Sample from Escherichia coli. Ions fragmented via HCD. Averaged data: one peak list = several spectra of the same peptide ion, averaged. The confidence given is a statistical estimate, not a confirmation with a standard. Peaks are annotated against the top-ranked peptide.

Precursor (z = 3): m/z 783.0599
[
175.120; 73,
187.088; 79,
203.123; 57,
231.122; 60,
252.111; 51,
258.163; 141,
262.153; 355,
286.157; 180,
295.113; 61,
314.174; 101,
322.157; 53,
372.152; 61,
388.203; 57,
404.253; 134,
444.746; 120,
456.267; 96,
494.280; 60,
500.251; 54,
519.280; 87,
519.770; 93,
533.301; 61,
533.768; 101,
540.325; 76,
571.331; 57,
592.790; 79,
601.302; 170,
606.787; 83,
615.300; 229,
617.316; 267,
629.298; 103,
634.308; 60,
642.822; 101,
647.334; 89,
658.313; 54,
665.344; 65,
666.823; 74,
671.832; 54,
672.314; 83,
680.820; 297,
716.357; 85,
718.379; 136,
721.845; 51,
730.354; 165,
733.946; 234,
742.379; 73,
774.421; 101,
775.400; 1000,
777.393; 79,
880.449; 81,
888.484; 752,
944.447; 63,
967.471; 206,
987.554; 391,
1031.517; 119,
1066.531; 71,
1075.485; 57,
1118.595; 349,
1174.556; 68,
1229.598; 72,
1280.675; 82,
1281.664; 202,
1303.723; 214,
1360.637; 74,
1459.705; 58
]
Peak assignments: MV-CO internal 203.123 | MV internal 231.122 | HN internal 252.111 | a2 258.163 | b2 286.157 | YM internal 295.113 | GAQD internal 372.152 | y7 2+ 388.203 | y3 404.253 | y8 2+ 444.746 | y9 2+ 494.280 | y4 519.280 | b4-H2O 533.301 | b8 2+ 533.768 | b9-NH3 2+ 606.787 | b9 2+ 615.300 | y5 647.334 | b10-NH3 2+ 672.314 | b10 2+ 680.820 | y6 718.379 | b11-NH3 2+ 721.845 | b11 2+ 730.354 | y7 775.400 | p-NH3 3+ 777.393 | b7 880.449 | y8 888.484 | y16 2+ 967.471 | y9 987.554 | y17 2+ 1031.517 | b8 1066.531 | y10 1118.595 | b9 1229.598 | y11 1281.664 | b10 1360.637 | b11 1459.705
Top hit: VWKHNSQWYMVLGAQDKEK (99%)
Bond coverage: 12 of 18